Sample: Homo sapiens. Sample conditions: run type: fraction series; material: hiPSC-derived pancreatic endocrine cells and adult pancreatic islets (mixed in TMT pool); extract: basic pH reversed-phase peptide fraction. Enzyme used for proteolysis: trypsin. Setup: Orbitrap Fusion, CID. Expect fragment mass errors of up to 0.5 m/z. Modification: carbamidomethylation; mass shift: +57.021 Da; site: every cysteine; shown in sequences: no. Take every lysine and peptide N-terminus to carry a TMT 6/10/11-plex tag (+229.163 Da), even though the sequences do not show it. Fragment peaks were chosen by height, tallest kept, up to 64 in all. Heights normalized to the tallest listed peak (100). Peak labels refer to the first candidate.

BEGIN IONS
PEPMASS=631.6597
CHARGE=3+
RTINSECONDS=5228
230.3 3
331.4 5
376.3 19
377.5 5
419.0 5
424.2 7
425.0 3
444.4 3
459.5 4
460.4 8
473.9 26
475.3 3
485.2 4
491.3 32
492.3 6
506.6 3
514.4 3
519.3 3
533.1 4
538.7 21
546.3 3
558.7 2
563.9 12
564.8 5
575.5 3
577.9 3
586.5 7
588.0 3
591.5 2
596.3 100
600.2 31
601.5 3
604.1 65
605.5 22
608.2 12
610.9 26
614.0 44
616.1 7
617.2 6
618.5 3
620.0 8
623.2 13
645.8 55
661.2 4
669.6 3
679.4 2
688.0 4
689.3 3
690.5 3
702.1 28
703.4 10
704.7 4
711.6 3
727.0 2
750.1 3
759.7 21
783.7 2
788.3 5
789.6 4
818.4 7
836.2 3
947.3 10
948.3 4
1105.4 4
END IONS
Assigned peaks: {"376.3": "y1", "491.3": "y2", "604.1": "y3", "703.4": "y4", "818.4": "y5", "947.3": "y6", "514.4": "b2", "661.2": "b3", "473.9": "b5++", "538.7": "b6++", "645.8": "b8++", "702.1": "b9++", "759.7": "b10++", "608.2": "y8-H2O++ or y8-NH3++", "377.5": "y1 isotope", "492.3": "y2 isotope", "948.3": "y6 isotope"}
Candidate peptides:
  M(ox)HM(ox)WVEDVLDK (99%)
Mass error: -0.3 ppm
Share of listed intensity explained: 45%
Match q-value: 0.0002
From protein: Prenylcysteine oxidase 1 (PCYOX1, Q9UHG3)
Location: 152-162
Protein's organism: Homo sapiens
Measured neutral mass: 1891.957 Da
Order not fixed by the main ion series: M1-H2, W4-V5